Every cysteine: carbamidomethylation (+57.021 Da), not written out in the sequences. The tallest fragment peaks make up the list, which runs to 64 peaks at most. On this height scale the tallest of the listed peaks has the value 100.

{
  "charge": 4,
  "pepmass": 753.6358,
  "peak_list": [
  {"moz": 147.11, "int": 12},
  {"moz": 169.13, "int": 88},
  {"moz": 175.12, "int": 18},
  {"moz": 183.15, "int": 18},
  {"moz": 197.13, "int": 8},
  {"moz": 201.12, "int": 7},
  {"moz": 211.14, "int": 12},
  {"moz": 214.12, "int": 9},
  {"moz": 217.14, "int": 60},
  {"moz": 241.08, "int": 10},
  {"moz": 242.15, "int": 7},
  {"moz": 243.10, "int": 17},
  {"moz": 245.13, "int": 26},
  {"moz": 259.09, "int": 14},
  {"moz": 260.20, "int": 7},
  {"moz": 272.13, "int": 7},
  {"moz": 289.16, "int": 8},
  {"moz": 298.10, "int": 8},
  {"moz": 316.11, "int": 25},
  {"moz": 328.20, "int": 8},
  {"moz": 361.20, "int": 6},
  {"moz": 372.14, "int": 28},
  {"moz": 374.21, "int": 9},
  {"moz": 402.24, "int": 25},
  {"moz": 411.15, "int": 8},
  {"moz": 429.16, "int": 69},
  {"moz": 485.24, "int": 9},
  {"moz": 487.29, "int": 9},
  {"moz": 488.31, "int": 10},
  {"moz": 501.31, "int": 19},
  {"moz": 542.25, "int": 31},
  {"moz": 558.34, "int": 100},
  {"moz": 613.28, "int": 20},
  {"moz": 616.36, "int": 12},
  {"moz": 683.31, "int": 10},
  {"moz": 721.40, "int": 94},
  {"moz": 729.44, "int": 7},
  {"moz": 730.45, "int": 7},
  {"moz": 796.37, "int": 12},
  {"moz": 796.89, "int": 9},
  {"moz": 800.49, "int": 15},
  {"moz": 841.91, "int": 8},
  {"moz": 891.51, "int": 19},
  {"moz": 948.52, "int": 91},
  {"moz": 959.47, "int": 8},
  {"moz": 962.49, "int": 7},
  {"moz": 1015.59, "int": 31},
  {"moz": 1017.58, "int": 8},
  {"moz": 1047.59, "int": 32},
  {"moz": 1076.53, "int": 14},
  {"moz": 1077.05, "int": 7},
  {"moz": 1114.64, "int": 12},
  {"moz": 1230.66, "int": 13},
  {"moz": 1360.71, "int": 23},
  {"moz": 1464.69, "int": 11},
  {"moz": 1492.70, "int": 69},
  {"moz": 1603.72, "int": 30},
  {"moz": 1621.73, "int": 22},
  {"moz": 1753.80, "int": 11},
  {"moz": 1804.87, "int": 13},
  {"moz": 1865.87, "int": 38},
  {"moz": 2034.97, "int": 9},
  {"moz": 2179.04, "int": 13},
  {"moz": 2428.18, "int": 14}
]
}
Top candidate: LMEPIYLVEIQCPEQVVGGIYGVLNR + a sodium ion in place of a proton (+21.982 Da) (site open) 90%
Observed mass: 3010.514 Da
Labelled peaks:
175.12 y1+
289.16 y2+
402.24 y3+
501.31 y4+
558.34 y5+
721.40 y6+
361.20 y6++
891.51 y8+
948.52 y9+
1047.59 y10+
841.91 y15++
962.49 y17++
1076.53 y19++
245.13 b2+
1865.87 b15+
272.13 y2-NH3+
2034.97 y18-H2O+
217.14 a2+
183.15 internal-PI-CO
211.14 internal-PI
214.12 internal-VGG
242.15 internal-IQ
374.21 internal-PIY
487.29 internal-PIYL

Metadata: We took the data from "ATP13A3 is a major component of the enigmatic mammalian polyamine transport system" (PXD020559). Sample origin: Cricetulus griseus. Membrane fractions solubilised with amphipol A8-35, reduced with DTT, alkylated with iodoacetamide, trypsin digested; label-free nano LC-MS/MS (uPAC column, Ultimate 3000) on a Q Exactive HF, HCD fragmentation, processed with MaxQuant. Experimental condition: strain: CHO cells; material: cells; extract: membrane fraction. The enzyme used for digestion was trypsin. The peptides were measured on Q Exactive HF. Fragment peaks have been charge-reduced to 1+ wherever their charge could be determined.